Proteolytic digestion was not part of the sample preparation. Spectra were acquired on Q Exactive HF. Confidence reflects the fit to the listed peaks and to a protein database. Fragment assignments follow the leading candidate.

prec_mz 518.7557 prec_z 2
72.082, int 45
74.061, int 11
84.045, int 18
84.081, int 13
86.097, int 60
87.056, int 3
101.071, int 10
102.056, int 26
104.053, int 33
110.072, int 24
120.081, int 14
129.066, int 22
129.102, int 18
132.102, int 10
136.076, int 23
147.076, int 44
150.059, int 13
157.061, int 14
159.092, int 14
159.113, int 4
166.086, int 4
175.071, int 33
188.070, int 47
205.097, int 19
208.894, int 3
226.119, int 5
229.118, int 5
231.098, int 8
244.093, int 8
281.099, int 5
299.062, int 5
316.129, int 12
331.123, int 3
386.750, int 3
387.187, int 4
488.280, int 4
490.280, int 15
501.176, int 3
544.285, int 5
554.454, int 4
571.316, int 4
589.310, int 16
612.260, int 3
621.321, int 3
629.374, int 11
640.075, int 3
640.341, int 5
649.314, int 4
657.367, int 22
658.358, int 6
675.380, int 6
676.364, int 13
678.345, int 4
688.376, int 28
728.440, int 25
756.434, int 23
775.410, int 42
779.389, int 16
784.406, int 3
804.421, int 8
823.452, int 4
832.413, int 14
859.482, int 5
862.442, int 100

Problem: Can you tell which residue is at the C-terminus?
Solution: Tryptophan, W.

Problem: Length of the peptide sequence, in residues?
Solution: Number of residues: 9.

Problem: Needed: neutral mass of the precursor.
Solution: The value is 1035.497 Da, the product of (m/z − 1.00728) and 2.

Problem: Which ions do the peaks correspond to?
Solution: Imm-V at 72.08, Imm-E-H2O at 84.05, Imm-E at 102.06, a2 at 147.08, b2-H2O at 157.06, Imm-W at 159.09, b2 at 175.07, y1 at 205.10, b3-H2O at 244.09, y2-H2O at 316.13, b4-H2O at 331.12, y4 at 589.31, y5 at 688.38, y6 at 775.41, a8 at 804.42, b8 at 832.41, y7 at 862.44

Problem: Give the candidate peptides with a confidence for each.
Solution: SSSSVRVEW (99%)

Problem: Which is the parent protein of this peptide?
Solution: CDGSH iron-sulfur domain-containing protein 1 (CISD1, Q9NZ45), residues 5 to 13.

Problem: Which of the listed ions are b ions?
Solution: b2 and b8.